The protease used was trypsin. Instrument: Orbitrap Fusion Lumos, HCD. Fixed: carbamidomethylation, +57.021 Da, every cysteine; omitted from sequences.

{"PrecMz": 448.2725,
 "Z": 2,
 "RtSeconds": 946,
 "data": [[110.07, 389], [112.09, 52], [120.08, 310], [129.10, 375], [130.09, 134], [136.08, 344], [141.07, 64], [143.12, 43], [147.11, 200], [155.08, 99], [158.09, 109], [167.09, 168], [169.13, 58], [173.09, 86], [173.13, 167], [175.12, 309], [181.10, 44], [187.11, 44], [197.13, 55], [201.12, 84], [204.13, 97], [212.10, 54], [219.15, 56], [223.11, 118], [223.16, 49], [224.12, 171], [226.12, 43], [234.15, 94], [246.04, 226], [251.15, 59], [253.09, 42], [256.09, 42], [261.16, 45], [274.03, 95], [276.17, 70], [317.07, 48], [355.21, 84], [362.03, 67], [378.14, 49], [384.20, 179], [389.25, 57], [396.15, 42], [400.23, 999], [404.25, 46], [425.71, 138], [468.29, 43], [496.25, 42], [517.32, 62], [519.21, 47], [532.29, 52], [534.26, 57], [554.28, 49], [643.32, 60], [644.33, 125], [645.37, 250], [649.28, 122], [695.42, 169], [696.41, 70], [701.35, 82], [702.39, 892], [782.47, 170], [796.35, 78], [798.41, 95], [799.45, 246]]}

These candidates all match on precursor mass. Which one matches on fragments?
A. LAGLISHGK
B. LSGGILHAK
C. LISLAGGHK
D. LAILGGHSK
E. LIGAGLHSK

Chosen: B (LSGGILHAK). Ion types: b and y; matched: 3 for A, 5 for B, 2 for C, 3 for D and 3 for E.

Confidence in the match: very high, 99%
Matched peaks: immonium H = 110.07, y1-H2O = 129.10, y1-NH3 = 130.09, y1 = 147.11, a2 = 173.13, b2 = 201.12, y3 = 355.21, y4 = 468.29, y7 = 695.42